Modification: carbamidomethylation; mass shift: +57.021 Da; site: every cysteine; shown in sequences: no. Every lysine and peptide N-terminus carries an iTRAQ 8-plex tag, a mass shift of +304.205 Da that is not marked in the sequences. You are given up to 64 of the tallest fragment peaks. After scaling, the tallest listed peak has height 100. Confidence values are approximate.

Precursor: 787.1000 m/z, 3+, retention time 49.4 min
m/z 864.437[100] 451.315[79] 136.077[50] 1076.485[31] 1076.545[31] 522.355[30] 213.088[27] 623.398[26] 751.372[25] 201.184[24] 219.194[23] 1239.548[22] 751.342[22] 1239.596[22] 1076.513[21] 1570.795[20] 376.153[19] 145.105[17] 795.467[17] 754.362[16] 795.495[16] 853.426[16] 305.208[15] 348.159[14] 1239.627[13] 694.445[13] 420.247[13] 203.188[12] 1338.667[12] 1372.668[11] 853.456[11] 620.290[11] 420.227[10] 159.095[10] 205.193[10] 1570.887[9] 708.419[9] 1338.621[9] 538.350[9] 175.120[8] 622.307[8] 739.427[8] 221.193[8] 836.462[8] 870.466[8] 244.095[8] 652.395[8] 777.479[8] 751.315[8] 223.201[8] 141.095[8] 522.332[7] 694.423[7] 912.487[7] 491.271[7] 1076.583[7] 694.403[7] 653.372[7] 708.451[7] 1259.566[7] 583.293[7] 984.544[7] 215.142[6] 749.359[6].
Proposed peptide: DAMELPDYVLLTATAK
Assignment confidence: 99%
PTMs: only the fixed ones | Calculated monoisotopic mass: 2358.2966 Da | Mass error: -7.8 ppm | Intensity explained: 45% | Source protein: SAM domain-containing protein (PPFIBP1, A0ABI7XI43) | Position in protein: 908-923 | Taxon: Felis catus | Neutral mass: 2358.278 Da | Residues the ladder does not order: P6-D7
Fragment assignments: y(1)+ = 451.315, y(2)+ = 522.355, y(3)+ = 623.398, y(4)+ = 694.445, y(5)+ = 795.495, b(1)+ = 420.247, b(2)+ = 491.271, b(3)+ = 622.307, b(4)+ = 751.372, b(5)+ = 864.437, b(7)+ = 1076.513, b(8)+ = 1239.596, b(9)+ = 1338.667, y(5)-H2O+ = 777.479, y(11)-H2O++ = 739.427, int. PD = 213.088, imm Y = 136.077

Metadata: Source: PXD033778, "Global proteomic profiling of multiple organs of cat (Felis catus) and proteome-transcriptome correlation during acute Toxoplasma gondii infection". Sample from Felis catus. Sample conditions: time: 7 days post-infection. The peptides come from proteins digested with trypsin. The measurements were made on TripleTOF 5600.